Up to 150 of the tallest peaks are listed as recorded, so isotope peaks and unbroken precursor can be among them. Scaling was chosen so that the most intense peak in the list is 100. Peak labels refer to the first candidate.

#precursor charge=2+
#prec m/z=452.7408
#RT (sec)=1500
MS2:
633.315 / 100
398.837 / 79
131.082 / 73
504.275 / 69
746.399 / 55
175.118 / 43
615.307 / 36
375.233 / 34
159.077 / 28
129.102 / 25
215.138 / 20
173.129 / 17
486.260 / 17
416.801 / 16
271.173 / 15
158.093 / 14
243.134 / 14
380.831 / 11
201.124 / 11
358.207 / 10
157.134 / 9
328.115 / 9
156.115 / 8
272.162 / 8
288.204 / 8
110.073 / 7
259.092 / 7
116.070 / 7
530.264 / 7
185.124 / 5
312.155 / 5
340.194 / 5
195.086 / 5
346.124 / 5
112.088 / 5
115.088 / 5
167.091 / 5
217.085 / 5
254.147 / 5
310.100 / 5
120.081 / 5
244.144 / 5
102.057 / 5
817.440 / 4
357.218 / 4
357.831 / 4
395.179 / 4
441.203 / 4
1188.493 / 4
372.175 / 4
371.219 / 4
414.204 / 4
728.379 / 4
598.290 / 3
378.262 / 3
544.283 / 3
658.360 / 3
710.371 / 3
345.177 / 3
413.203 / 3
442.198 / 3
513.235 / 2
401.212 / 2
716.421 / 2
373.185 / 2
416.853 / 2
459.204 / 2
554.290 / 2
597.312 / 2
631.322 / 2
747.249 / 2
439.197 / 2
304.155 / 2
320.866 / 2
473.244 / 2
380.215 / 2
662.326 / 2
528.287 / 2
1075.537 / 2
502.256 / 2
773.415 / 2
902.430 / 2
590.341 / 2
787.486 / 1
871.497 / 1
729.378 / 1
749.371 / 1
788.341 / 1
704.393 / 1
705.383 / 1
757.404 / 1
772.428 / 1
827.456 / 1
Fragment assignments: 175.118 (y1+), 288.204 (y2+), 375.233 (y3+), 504.275 (y4+), 633.315 (y5+), 746.399 (y6+), 817.440 (y7+), 159.077 (b2+), 272.162 (b3+), 158.093 (y1-NH3+), 271.173 (y2-NH3+), 357.218 (y3-H2O+), 358.207 (y3-NH3+), 486.260 (y4-H2O+), 615.307 (y5-H2O+), 728.379 (y6-H2O+), 254.147 (b3-H2O+), 131.082 (a2+), 173.129 (int(SI-CO)), 201.124 (int(SI)), 215.138 (int(LE-CO)), 243.134 (int(LE)), 259.092 (int(EE)), 328.115 (int(EES-H2O)), 346.124 (int(EES)), 372.175 (int(LEE)), 459.204 (int(LEES)), 729.378 (y6-H2O+ isotope)
Suggested sequence: SALEESIR
Assignment confidence: 0.99
Mods: none
Calculated monoisotopic mass: 903.4662 Da
Mass error: +1.0 ppm
Share of listed intensity explained: 65%
Backbone bonds with an ion: 7 of 7
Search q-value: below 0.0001
Protein: Ribosomal silencing factor RsfS (rsfS, Q8NN58)

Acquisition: Material from Corynebacterium glutamicum ATCC 13032 was analysed. Proteolytic enzyme: trypsin. The instrument in this experiment was TripleTOF 6600.